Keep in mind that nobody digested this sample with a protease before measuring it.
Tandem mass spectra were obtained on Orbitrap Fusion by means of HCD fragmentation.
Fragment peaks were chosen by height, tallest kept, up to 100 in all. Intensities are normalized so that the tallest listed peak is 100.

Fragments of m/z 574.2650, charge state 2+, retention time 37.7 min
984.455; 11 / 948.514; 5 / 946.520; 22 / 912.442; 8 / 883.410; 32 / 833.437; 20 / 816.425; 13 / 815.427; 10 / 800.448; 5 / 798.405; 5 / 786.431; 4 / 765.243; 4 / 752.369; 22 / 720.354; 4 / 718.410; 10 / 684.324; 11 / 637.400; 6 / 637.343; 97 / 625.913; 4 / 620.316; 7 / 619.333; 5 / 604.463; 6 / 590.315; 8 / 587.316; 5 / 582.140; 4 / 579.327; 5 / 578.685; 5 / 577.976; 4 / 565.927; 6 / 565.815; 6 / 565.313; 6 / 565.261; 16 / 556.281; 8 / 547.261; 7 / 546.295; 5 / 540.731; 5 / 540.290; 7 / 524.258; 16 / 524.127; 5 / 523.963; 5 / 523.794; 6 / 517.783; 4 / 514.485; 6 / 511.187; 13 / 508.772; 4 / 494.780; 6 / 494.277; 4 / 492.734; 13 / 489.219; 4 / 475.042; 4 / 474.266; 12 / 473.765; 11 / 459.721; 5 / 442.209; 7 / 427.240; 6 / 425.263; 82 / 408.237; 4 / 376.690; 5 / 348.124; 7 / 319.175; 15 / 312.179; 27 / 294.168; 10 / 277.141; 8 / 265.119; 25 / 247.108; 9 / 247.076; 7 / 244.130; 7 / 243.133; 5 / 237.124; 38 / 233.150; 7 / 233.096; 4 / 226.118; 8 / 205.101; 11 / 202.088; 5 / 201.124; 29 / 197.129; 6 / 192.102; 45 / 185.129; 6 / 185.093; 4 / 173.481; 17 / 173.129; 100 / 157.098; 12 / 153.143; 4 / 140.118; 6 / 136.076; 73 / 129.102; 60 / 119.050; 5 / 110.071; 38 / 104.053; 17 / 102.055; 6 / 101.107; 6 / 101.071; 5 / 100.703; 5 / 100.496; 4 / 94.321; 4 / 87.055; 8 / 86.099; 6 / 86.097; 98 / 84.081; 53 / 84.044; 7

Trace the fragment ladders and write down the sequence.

Precursor at m/z 574.2650 and 2+, hence neutral mass 1146.515 Da.

The y ladder begins at 19.018 (water plus a proton) and is read from the C-terminus:
y 425.263: +406.245 = a gap that this step does not resolve
y 540.290: +115.027 = D
y 637.343: +97.053 = P
y 752.369: +115.026 = D
y 883.410: +131.041 = M
y 984.455: +101.045 = T
Taking the last y ion from MH+ leaves 163.07 = Y

Reading from the N-terminal end, the b series starts at a proton (1.007):
b2 265.119: +264.112 = a gap consistent with T + Y
b4 511.187: +246.068 = a gap consistent with D + M

These singly charged ions give only part of the sequence: YTMDPD[gap 406.245].

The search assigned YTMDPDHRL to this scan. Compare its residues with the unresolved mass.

HRL accounts for the 406.245 gap (calc. 406.244).
Its calculated mass is 1146.513 Da, and the precursor gives 1146.515.

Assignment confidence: confident, 99%
Fragment matches:
imm. L/I	86.097
y_5	637.343
y_3	425.263
imm. Y	136.076
imm. H	110.071
a_2	237.124
y_7	883.410
b_2	265.119
y_6	752.369
imm. M	104.053
parent-H2O²⁺	565.261
y_5²⁺	319.175
y_8²⁺	492.734
b_4	511.187
y_8	984.455
int(TM-CO)	205.101
int(HR)	294.168
b_2-H2O	247.108
int(MD)	247.076
y_7²⁺	442.209
int(TMD)	348.124
y_4	540.290
y_5-NH3	620.316
y_6²⁺	376.690
y_5-H2O	619.333
int(TM)	233.096
y_3-NH3	408.237